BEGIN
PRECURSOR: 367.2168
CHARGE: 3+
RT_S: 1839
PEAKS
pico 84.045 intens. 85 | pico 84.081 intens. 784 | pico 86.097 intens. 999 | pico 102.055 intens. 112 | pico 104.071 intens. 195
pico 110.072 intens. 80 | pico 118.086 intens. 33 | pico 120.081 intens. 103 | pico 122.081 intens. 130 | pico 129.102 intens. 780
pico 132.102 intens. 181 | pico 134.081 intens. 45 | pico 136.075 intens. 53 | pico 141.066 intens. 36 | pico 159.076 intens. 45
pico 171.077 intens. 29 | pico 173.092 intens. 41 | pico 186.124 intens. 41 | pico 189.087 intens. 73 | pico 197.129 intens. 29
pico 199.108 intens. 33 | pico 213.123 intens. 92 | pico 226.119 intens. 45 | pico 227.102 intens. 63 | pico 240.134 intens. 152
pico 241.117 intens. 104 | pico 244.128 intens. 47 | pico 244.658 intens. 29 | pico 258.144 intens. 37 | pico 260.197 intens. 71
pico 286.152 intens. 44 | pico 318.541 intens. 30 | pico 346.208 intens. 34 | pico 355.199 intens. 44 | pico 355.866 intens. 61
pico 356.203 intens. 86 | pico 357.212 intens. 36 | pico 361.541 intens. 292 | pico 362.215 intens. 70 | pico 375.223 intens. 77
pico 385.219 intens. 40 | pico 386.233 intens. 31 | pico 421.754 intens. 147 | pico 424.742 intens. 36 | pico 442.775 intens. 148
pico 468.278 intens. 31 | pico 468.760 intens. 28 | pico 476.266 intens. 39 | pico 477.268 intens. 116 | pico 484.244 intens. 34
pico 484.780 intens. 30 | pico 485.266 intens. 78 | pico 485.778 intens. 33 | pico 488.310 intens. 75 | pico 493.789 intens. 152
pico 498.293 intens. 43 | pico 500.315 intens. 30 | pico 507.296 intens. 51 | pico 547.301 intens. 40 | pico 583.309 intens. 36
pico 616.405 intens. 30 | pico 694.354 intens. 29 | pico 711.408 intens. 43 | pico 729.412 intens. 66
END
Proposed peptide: KEPEKLDKL, 99%
Calculated mass: 1098.6285 Da
Precursor error: +0.1 ppm
Protein match: Splicing factor 3B subunit 2 (SF3B2, Q13435)
Residues: 405-413
Species: Homo sapiens
Neutral mass: 1098.629 Da
Order not fixed by the main ion series: K1-E2
Identified fragments: 84.045 [imm. E-18], 84.081 [imm. K-17], 86.097 [imm. L/I], 102.055 [imm. E], 132.102 [y1], 240.134 [b2-18], 241.117 [b2-17], 244.658 [y4^2+], 258.144 [b2], 260.197 [y2], 355.199 [b3], 357.212 [y3-18], 361.541 [prec-17^3+], 375.223 [y3], 421.754 [y7^2+], 476.266 [b8-17^2+], 477.268 [y8-18^2+], 484.244 [b4], 484.780 [b8^2+], 488.310 [y4], 583.309 [int(PEKLD)], 616.405 [y5], 711.408 [int(PEKLDK)]

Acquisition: Sampled organism(s): Homo sapiens. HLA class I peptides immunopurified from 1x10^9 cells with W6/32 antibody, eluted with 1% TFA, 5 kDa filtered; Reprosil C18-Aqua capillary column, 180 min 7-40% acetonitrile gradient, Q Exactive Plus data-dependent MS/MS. Recorded for this sample: strain: HMy2.C1R transfected with HLA-B*40:02; material: B lymphoblastoid cells; extract: HLA class I-bound peptides (W6/32 immunoaffinity, acid elution). Protease treatment was omitted before the peptides were measured. Fragmented by HCD.